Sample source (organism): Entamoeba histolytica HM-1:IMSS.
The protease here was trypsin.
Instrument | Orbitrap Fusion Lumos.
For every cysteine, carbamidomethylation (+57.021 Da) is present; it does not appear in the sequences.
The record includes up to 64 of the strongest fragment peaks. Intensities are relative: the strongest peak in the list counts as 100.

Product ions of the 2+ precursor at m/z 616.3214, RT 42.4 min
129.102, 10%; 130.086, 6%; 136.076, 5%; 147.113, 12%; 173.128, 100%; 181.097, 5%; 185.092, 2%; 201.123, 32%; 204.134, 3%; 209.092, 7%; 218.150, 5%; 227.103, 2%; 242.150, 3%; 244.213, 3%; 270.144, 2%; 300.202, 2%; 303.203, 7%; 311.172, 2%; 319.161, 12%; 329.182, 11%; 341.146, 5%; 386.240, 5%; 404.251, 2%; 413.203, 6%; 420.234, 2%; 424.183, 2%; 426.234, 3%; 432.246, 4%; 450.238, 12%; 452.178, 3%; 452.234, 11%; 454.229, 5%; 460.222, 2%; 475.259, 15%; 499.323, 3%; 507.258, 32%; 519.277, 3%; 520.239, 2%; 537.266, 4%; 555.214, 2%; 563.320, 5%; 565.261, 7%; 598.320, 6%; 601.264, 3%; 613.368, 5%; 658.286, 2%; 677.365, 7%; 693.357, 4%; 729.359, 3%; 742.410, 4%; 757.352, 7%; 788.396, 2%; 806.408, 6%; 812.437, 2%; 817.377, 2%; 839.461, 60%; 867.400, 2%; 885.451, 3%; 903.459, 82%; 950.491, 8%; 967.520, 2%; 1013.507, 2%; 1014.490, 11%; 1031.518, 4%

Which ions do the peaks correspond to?
y1: 147.113
y3: 303.203
y4: 450.238
y5: 563.320
y6: 677.365
y7: 806.408
y8: 903.459
y8²⁺: 452.234
y9: 1031.518
b2: 201.123
b3: 329.182
b4: 426.234
y1-H2O: 129.102
y1-NH3: 130.086
y4-CH4SO: 386.240
y5-CH4SO: 499.323
y6-CH4SO: 613.368
y7-CH4SO: 742.410
y7-H2O: 788.396
y8-CH4SO: 839.461
y8-H2O: 885.451
y8-CH4SO²⁺: 420.234
y9-CH4SO: 967.520
y9-H2O: 1013.507
y9-NH3: 1014.490
y9-H2O²⁺: 507.258
b3-H2O: 311.172
b5-H2O: 537.266
a2: 173.128
internal PE-H2O: 209.092
internal PE: 227.103
internal IQ: 242.150
internal PEN: 341.146
internal PENI: 454.229
internal PENIM[Oxidation]: 601.264
internal PENIM[Oxidation]G: 658.286

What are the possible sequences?
SIQPENIM[Oxidation]GVK
Posterior probability: 0.99

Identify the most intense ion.
m/z 173.128: a2, the first 2 residues (SI), charge 1+, minus CO.

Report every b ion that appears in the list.
b2, b3 and b4.